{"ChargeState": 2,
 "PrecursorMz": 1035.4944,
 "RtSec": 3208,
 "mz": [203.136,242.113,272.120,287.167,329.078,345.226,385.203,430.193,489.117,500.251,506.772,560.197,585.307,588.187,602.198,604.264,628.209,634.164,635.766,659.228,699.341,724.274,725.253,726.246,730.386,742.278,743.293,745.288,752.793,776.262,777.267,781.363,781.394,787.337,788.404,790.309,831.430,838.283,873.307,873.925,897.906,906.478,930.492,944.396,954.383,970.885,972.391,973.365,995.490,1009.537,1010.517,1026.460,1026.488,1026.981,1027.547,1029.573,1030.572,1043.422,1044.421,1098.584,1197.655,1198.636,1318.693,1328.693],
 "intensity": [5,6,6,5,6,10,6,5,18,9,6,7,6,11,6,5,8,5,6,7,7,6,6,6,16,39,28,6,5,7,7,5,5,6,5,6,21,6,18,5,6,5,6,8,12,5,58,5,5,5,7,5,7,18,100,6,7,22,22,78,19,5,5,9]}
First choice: PSSINY(ph)MVAPVTGNDVGIR (99%)
PTMs: phosphorylation on Y6; Molecular formula: C86H141N24O31PS; Calculated mass: 2068.9653 Da; Precursor error: +4.3 ppm; Cleavages seen: 10 of 18; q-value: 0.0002; Organism: Homo sapiens; Order not fixed by the main ion series: P1-S3, N5-Y6, G13-V16, G17-R19
What each peak is:
* 272.120 = b3
* 345.226 = y3
* 385.203 = b4
* 489.117 = int NY(ph)M
* 588.187 = int NY(ph)MV
* 602.198 = int INY(ph)M
* 724.274 = b6-H2O
* 725.253 = b6-NH3
* 730.386 = y7
* 742.278 = b6
* 831.430 = y8
* 873.307 = b7
* 930.492 = y9
* 944.396 = a8
* 954.383 = b8-H2O
* 972.391 = b8
* 1009.537 = y10-H2O
* 1010.517 = y10-NH3
* 1026.488 = parent-H2O(2+)
* 1026.981 = parent-NH3(2+)
* 1027.547 = y10
* 1043.422 = b9
* 1044.421 = b9+i
* 1098.584 = y11
* 1197.655 = y12
* 1328.693 = y13

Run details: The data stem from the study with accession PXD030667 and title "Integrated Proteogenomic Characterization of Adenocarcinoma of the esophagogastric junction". Sample: Homo sapiens. Proteolysis was carried out with trypsin. Measured on autoflex.